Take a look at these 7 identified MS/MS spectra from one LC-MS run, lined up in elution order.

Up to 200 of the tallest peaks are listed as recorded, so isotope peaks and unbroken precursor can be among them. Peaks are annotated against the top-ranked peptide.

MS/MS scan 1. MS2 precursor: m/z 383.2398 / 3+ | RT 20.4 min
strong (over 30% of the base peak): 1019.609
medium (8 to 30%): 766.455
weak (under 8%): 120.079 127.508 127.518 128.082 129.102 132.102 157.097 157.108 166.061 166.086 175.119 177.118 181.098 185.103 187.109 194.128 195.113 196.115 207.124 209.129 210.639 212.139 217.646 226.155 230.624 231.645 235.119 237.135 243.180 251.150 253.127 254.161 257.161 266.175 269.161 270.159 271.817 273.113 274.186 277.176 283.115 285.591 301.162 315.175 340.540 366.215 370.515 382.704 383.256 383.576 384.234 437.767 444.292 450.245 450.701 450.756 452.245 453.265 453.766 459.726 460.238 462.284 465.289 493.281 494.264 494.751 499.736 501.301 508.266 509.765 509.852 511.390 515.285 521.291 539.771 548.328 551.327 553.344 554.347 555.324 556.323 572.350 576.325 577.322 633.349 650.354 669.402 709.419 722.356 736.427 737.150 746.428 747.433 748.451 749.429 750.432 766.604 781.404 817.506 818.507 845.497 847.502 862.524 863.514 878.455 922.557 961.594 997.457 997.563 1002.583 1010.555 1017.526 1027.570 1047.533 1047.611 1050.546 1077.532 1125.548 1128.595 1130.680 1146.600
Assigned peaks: y1+ 175.119, y2+ 274.186, y4+ 444.292, y5+ 572.350, y6+ 669.402, y7+ 766.455, y8+ 922.557, y9+ 1019.609, y9+++ 340.540, b2+ 226.155, b8++ 437.767, y1-H2O+ 157.108, y2-NH3+ 257.161, y5-NH3+ 555.324, y7-NH3+ 749.429, y8-NH3++ 453.265, y9-NH3+ 1002.583, b2-NH3+ 209.129, b4-NH3+ 462.284, b4-NH3++ 231.645, int(PP) 195.113, int(PR) 254.161, int(PRPPQ) 576.325, int(PRPPQG) 633.349, int(PP) isotope 196.115, y5-NH3+ isotope 556.323, y7-NH3+ isotope 750.432
Proposed peptides:
#1 KPRPPQGLVR, secure
Mods: none
Theoretical neutral mass: 1146.6986 Da
Precursor mass error: -0.9 ppm
Taxon: Homo sapiens
Observed mass: 1146.698 Da

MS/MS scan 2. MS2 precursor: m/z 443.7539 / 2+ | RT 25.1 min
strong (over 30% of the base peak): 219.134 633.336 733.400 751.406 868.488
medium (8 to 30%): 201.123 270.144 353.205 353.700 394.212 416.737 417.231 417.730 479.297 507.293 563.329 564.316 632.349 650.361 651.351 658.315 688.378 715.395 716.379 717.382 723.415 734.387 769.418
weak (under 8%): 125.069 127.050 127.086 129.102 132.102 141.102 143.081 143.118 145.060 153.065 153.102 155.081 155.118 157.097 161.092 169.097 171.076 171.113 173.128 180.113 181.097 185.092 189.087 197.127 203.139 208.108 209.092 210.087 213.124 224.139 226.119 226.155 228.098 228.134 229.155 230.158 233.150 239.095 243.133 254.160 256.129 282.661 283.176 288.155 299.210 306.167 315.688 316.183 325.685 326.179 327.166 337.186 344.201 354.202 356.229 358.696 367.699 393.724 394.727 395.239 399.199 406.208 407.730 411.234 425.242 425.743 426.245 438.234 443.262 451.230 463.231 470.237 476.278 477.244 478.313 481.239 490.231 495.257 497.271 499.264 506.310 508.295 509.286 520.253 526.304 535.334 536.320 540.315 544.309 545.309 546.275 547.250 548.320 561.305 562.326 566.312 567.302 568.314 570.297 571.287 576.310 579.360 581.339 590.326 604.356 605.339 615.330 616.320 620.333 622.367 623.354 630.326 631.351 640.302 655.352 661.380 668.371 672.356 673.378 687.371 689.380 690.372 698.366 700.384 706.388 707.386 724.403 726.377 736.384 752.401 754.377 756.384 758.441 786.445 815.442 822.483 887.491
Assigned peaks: y2+ 219.134, y3+ 306.167, y7+ 661.380, y8+ 758.441, b2+ 226.119, b4+ 411.234, b6+ 581.339, b7+ 668.371, b8+ 769.418, y2-H2O+ 201.123, y3-H2O+ 288.155, b2-H2O+ 208.108, b2-NH3+ 209.092, b3-NH3+ 337.186, b4-NH3+ 394.212, b5-H2O+ 506.310, b5-NH3+ 507.293, b6-H2O+ 563.329, b6-NH3+ 564.316, b6-NH3++ 282.661, b7-H2O+ 650.361, b7-NH3+ 651.351, b7-H2O++ 325.685, b7-NH3++ 326.179, b8-H2O+ 751.406, int(GIG) 228.134, int(PKG) 283.176, int(KGIG) 356.229, int(PKGIGS) 540.315, b5-NH3+ isotope 508.295
Proposed peptides:
#1 QPKGIGSTV, secure
Mods: none
Theoretical neutral mass: 885.4920 Da
Precursor mass error: +1.4 ppm
Taxon: Homo sapiens
Observed mass: 885.493 Da

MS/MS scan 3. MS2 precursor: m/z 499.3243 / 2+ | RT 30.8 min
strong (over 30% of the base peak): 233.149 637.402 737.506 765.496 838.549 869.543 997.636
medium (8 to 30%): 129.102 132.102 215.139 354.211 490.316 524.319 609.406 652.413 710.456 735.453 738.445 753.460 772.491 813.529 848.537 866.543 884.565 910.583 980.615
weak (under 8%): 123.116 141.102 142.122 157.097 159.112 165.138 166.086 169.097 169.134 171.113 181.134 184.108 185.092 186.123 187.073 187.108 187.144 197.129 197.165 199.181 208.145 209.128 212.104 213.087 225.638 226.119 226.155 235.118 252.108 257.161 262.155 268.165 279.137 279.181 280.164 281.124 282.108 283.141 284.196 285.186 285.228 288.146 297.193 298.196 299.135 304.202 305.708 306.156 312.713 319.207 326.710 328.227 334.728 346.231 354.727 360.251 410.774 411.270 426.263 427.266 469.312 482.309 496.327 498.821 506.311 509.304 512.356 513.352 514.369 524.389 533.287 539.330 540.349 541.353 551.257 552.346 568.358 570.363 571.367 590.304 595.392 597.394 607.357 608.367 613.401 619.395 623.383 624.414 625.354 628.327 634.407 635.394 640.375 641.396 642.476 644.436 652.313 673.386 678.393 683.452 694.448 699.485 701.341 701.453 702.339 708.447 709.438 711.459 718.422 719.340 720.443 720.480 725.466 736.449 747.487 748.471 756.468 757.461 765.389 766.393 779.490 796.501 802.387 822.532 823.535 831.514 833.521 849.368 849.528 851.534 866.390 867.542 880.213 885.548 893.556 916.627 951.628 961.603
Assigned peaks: y1+ 132.102, y2+ 233.149, y3+ 346.231, y6+ 644.436, y7+ 701.453, y8+ 772.491, y9+ 869.543, b2+ 226.155, b3+ 297.193, b4+ 354.211, b5+ 482.309, b6+ 539.330, b7+ 652.413, b7++ 326.710, b8+ 765.496, b9+ 866.543, y2-H2O+ 215.139, y9-H2O+ 851.534, b2-H2O+ 208.145, b2-NH3+ 209.128, b3-H2O+ 279.181, b3-NH3+ 280.164, b7-H2O+ 634.407, b8-H2O+ 747.487, b8-NH3+ 748.471, b9-H2O+ 848.537, a7+ 624.414, a8+ 737.506, a9+ 838.549, precursor-H2O++ 490.316, precursor+ 997.636, int(PA-CO) 141.102, int(PA) 169.097, int(GL) 171.113, int(GK) 186.123, int(PAG) 226.119, int(AGK) 257.161, int(GLI) 284.196, int(PAGKGL) 524.319, b3+ isotope 298.196, b9+ isotope 867.542
Proposed peptides:
#1 KPAGKGLITI, secure
Mods: none
Theoretical neutral mass: 996.6332 Da
Precursor mass error: +0.9 ppm
Taxon: Homo sapiens
Observed mass: 996.634 Da

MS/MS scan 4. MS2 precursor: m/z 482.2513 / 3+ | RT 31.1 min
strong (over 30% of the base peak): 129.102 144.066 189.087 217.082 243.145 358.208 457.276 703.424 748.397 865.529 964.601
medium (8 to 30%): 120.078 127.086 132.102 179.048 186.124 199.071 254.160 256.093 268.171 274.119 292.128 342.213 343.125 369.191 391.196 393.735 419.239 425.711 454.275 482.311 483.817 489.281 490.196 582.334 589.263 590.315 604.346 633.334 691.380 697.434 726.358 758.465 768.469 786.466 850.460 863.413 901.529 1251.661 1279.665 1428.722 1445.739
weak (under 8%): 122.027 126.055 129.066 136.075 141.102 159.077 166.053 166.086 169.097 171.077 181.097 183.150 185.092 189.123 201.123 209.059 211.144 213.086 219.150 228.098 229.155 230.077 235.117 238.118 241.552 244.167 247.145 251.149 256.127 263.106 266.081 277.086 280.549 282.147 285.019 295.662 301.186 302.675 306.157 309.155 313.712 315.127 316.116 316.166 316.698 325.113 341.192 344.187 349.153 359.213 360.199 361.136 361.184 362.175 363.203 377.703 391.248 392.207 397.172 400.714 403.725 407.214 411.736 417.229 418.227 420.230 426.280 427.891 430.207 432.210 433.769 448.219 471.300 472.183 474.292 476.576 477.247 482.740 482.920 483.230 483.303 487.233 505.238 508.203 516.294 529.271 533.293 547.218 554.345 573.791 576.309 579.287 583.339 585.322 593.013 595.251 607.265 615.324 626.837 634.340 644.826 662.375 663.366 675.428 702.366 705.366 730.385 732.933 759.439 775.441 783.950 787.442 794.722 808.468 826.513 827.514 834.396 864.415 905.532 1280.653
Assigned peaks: y1+ 166.086, y4+ 579.287, y5+ 726.358, y6+ 863.413, y6++ 432.210, y10++ 644.826, b2+ 254.160, b3+ 341.192, b4+ 454.275, b5+ 582.334, b6++ 360.199, b9++ 576.309, b10+ 1279.665, y7-H2O++ 487.233, b6-NH3+ 702.366, a4+ 426.280, a10+ 1251.661, precursor-NH3+++ 476.576, imm. F 120.078, b5+ isotope 583.339, y6+ isotope 864.415
Proposed peptides:
#1 RPSLQHFREQF, probable
Mods: none
Theoretical neutral mass: 1443.7371 Da
Precursor mass error: -3.5 ppm
Taxon: Homo sapiens
Observed mass: 1443.732 Da

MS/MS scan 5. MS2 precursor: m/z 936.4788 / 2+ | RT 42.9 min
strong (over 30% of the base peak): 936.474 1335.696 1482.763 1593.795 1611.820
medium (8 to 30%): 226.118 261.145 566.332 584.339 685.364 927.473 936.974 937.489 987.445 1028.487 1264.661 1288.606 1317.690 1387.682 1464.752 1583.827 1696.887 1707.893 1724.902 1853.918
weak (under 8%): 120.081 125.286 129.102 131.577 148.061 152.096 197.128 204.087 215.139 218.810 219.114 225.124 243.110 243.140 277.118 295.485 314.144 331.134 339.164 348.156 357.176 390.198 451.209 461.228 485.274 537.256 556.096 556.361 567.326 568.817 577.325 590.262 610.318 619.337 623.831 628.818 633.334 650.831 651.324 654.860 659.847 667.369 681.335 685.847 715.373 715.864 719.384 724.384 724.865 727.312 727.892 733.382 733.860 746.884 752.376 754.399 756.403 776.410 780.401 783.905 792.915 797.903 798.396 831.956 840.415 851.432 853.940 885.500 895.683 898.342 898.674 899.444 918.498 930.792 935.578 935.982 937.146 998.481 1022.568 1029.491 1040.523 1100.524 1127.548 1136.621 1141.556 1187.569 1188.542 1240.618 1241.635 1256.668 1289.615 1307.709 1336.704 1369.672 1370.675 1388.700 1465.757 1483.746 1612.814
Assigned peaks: y1+ 148.061, y2+ 261.145, y4+ 537.256, y8+ 987.445, y9+ 1100.524, y10+ 1187.569, y11+ 1288.606, y12+ 1387.682, b3+ 357.176, b4+ 485.274, b5+ 584.339, b8+ 885.500, b9+ 1022.568, b10+ 1136.621, b10++ 568.817, b11+ 1264.661, b12+ 1335.696, b13+ 1482.763, b14+ 1611.820, b15+ 1724.902, y12-H2O+ 1369.672, y12-NH3++ 685.847, b2-H2O+ 225.124, b3-H2O+ 339.164, b5-H2O+ 566.332, b6-H2O+ 667.369, b7-H2O+ 754.399, b11-H2O++ 623.831, b12-H2O+ 1317.690, b12-NH3++ 659.847, b13-H2O+ 1464.752, b13-NH3++ 733.382, b14-H2O+ 1593.795, b14-NH3++ 797.903, b15-NH3+ 1707.893, b15-H2O++ 853.940, a2+ 215.139, a12+ 1307.709, precursor-H2O++ 927.473, precursor++ 936.474, int(AF) 219.114, int(NQ) 243.110, int(FE) 277.118, int(NQA) 314.144, int(AFE) 348.156, imm. F 120.081, precursor++ isotope 936.974, y11+ isotope 1289.615, b12+ isotope 1336.704, y12-H2O+ isotope 1370.675, b13-H2O+ isotope 1465.757, b14+ isotope 1612.814
Proposed peptides:
#1 ELNKVTSLHNQAFEIE, secure
Mods: none
Theoretical neutral mass: 1870.9425 Da
Precursor mass error: +0.3 ppm
Taxon: Homo sapiens
Observed mass: 1870.943 Da

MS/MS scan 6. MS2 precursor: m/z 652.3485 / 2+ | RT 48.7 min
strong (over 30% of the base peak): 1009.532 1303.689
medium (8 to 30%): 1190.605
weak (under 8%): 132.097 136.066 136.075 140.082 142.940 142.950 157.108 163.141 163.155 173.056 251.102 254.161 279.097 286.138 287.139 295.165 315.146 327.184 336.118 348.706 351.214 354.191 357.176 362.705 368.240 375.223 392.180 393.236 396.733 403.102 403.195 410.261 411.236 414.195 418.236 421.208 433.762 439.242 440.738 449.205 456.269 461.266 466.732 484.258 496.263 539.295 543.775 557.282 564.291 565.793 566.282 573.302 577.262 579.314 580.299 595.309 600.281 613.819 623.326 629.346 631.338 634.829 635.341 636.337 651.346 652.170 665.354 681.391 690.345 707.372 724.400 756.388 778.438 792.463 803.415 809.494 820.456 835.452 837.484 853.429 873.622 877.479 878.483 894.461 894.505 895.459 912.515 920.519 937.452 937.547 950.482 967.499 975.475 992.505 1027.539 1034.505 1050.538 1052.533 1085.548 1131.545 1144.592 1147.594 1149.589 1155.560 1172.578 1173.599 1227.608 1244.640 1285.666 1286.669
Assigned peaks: y2+ 295.165, y5+ 580.299, y9+ 1050.538, y10+ 1147.594, b2+ 254.161, b3+ 410.261, b5++ 327.184, b6+ 724.400, b6++ 362.705, b7+ 837.484, b8+ 894.505, b9+ 1009.532, b10+ 1172.578, y3-H2O+ 392.180, y4-H2O+ 449.205, y7-H2O+ 690.345, y10-NH3++ 565.793, b3-NH3+ 393.236, b4-NH3+ 579.314, b5-H2O+ 635.341, b5-NH3+ 636.337, b6-NH3+ 707.372, b6-NH3++ 354.191, b7-NH3+ 820.456, b8-NH3+ 877.479, b8-NH3++ 439.242, b9-NH3+ 992.505, b9-H2O++ 496.263, b10-NH3+ 1155.560, a7+ 809.494, precursor+ 1303.689, int(LGD) 286.138, int(WGA) 315.146, int(GDY) 336.118, int(ALGD) 357.176, imm. Y 136.075, int(LGD) isotope 287.139, b8-NH3+ isotope 878.483
Proposed peptides:
#1 RPRWGALGDYL, probable
Mods: none
Theoretical neutral mass: 1302.6833 Da
Precursor mass error: -0.7 ppm
Taxon: Homo sapiens
Observed mass: 1302.682 Da

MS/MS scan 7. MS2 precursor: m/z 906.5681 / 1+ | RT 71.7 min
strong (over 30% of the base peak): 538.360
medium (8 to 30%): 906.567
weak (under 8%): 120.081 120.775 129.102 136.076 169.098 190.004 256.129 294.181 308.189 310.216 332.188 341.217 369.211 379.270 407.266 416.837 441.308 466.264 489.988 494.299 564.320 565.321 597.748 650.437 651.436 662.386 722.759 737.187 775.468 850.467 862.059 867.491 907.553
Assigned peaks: y4+ 441.308, y5+ 538.360, y6+ 651.436, b3+ 256.129, b4+ 369.211, b5+ 466.264, b7+ 662.386, b8+ 775.468, a4+ 341.217, precursor+ 906.567, int(PA) 169.098, int(PPV) 294.181, int(IPPV) 407.266
Proposed peptides:
#1 SPAIPPVLL, secure
Mods: none
Theoretical neutral mass: 905.5586 Da
Precursor mass error: +2.4 ppm
Taxon: Homo sapiens
Observed mass: 905.561 Da

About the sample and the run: The specimen is from Homo sapiens. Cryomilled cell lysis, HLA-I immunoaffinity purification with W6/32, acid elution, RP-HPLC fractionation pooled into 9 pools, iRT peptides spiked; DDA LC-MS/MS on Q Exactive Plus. Sample details: strain: C1R.B*07:02; material: B-lymphoblastoid cells; genotype: transfected with HLA-B*07:02; treatment: uninfected; extract: HLA class I peptides immunopurified with W6/32 antibody; fraction: pool 8. The analysis was done without digesting the sample with a protease.